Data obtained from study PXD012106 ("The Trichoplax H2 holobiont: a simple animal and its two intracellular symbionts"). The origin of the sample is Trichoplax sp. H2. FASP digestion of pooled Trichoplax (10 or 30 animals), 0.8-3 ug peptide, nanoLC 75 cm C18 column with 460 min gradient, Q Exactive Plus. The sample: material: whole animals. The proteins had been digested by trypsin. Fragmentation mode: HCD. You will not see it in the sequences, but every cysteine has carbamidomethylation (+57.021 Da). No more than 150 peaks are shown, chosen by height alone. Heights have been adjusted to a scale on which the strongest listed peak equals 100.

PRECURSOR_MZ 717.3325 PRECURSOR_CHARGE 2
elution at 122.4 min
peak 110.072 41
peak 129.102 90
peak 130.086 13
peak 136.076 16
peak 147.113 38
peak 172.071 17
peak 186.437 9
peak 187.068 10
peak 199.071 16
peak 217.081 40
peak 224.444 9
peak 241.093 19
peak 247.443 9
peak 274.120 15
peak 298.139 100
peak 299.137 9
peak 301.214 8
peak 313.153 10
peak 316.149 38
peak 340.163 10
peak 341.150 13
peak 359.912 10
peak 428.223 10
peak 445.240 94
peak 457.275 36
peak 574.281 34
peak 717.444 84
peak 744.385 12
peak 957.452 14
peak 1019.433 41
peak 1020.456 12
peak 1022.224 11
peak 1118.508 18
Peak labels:
147.113 → y1 +K
445.240 → y5
574.281 → y6 +E
744.385 → y8 +GI
1019.433 → y10 +DC
1118.508 → y11 +V
217.081 → b2 +DT
316.149 → b3 +V
129.102 → y1-H2O
130.086 → y1-NH3
199.071 → b2-H2O
298.139 → b3-H2O
Best hit: DTVVDCGIEPGGSK
How sure: confident
Mods: only the fixed ones | Chemical formula: C58H96N16O24S | Calculated monoisotopic mass: 1432.6504 Da | Mass error: +0.0 ppm | Matched intensity: 59% | Bond coverage: 7 of 13 | Order taken from the database: D1-T2, D5-C6, G7-I8, P10-S13